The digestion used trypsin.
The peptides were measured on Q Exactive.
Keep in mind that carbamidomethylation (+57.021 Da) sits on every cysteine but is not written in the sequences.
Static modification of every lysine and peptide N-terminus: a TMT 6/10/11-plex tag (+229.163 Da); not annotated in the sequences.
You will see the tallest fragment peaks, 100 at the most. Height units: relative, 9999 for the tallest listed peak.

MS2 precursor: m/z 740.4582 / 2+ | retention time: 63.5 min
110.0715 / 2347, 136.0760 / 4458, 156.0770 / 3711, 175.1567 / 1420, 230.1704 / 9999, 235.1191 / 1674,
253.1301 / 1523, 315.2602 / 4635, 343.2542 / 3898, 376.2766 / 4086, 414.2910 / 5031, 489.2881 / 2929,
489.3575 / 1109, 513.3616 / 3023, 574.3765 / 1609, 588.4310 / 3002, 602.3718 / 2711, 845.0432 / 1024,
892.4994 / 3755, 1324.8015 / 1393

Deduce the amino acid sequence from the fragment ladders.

The neutral mass is 1478.902 Da for the 2+ precursor at m/z 740.4582.

y ladder as read from the C-terminus, with water plus a proton (19.018) as the base:
y1 376.2766: +357.2588 = K(+229.16)
y2 489.3575: +113.0809 = L/I
y3 588.4310: +99.0735 = V
From: last y ion; to: whole peptide (MH+); difference: 891.48 = an unresolved gap

b ladder as read from the N-terminus, with a proton (1.007) as the base:
b1 343.2542: +342.2469 = L/I with the terminal +229.16
b2 414.2910: +71.0368 = A
b3 513.3616: +99.0706 = V
b? 892.4994: +379.1378 = an unresolved gap
From the last b ion to the whole peptide (MH+ - H2O): 569.40 = an unresolved gap

Combined: LAV<379.1378>VLK. These steps give only the mass of each gap. Read L as L or I.

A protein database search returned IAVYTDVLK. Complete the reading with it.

- YTD: calculated 379.138, observed 379.1378
The whole peptide comes to 1478.911 Da, against 1478.902 measured.

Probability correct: 99%
Ions assigned: 376.28 (y1 +K), 489.36 (y2 +L), 588.43 (y3 +V), 343.25 (b1 +I), 414.29 (b2 +A), 513.36 (b3 +V), 892.50 (b6 +YTD), 315.26 (a1), 136.08 (imm. Y), 230.17 (cleaved tag)